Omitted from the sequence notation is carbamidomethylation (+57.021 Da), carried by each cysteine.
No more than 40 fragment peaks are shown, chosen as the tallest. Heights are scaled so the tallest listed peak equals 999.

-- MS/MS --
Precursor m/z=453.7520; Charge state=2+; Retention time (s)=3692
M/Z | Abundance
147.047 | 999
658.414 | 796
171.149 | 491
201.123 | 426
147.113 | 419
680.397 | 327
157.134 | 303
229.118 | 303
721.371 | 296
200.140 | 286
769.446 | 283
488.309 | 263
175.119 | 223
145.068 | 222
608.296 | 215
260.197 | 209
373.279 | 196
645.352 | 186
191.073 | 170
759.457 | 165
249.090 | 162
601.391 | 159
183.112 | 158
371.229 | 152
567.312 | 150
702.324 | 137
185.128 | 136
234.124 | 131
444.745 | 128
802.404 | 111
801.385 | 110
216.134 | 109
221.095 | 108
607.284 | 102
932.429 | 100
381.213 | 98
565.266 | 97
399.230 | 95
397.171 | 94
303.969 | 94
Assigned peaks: y6 at 658.414, y1 at 147.113, y4 at 488.309, y2 at 260.197, y3 at 373.279, y7 at 759.457, b2 at 249.090, y5 at 601.391, y7-H2O++ at 371.229, parent-H2O++ at 444.745, a2 at 221.095
Call: M[Oxidation]TGLDLLK (0.99)
Formula: C39H71N9O13S
Monoisotopic mass: 905.4892 Da
Bonds covered: 7 of 7
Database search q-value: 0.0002
From protein: Small ribosomal subunit protein mS22 (MRPS22, P82649)
Location: 81-88
Organism: Bos taurus
Measured neutral mass: 905.489 Da

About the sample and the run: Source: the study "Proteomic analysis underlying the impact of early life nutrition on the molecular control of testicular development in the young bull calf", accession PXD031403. Taxon: Bos taurus. The protease used was trypsin. Acquisition details: instrument Q Exactive, fragmentation HCD.